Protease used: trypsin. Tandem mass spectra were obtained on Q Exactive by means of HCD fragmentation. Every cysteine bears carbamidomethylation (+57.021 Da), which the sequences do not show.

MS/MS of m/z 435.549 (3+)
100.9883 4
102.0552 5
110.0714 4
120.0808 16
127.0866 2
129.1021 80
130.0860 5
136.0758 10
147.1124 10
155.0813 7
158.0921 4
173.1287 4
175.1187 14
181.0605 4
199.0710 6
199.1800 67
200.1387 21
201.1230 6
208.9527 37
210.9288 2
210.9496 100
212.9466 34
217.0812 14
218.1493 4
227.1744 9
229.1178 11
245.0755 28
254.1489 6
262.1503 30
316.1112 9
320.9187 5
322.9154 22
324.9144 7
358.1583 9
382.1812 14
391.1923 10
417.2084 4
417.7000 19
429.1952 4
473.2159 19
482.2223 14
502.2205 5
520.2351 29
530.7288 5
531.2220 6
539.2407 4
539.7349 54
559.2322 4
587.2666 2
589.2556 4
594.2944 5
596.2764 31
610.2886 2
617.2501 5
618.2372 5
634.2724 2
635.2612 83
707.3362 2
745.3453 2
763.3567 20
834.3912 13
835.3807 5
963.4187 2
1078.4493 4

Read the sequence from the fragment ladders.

Precursor m/z = 435.549, charge = 3+, neutral mass = 1303.625 Da.

y ladder (C-terminus first), start = water + proton (19.018):
y1 175.1187: +156.1009 = R
y2 262.1503: +87.0316 = S
y3 391.1923: +129.0420 = E
y4 520.2351: +129.0428 = E
y5 635.2612: +115.0261 = maybe D
y6 763.3567: +128.0955 = K
y7 834.3912: +71.0345 = A
Whole peptide (MH+) minus the last y ion: 470.24 = a gap, not read here

The steps fix <470.24>AK<115.0261>EESR, where a mass stands for residues that they leave open.

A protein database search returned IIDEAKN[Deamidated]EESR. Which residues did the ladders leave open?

IIDE weighs 470.238, for the gap of 470.24.
N[Deamidated] weighs 115.027, for the gap of 115.0261.
Its calculated mass is 1303.626 Da, and the precursor gives 1303.625.

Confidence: almost certain, 99%
What each peak is: 102.0552 [imm. E] | 158.0921 [y(1)-NH3] | 175.1187 [y(1)] | 199.0710 [ES-H2O internal] | 199.1800 [a(2)] | 200.1387 [AK internal] | 201.1230 [ID-CO internal] | 217.0812 [ES internal] | 227.1744 [b(2)] | 229.1178 [ID internal] | 245.0755 [DE internal] | 262.1503 [y(2)] | 316.1112 [DEA internal] | 358.1583 [IDE internal] | 382.1812 [y(6)(2+)] | 391.1923 [y(3)] | 417.7000 [y(7)(2+)] | 429.1952 [IDEA internal] | 473.2159 [y(8)-H2O(2+)] | 482.2223 [y(8)(2+)] | 502.2205 [y(4)-H2O] | 520.2351 [y(4)] | 530.7288 [y(9)-H2O(2+)] | 531.2220 [y(9)-NH3(2+)] | 539.7349 [y(9)(2+)] | 587.2666 [y(10)-H2O(2+)] | 596.2764 [y(10)(2+)] | 617.2501 [y(5)-H2O] | 618.2372 [y(5)-NH3] | 635.2612 [y(5)] | 745.3453 [y(6)-H2O] | 763.3567 [y(6)] | 834.3912 [y(7)]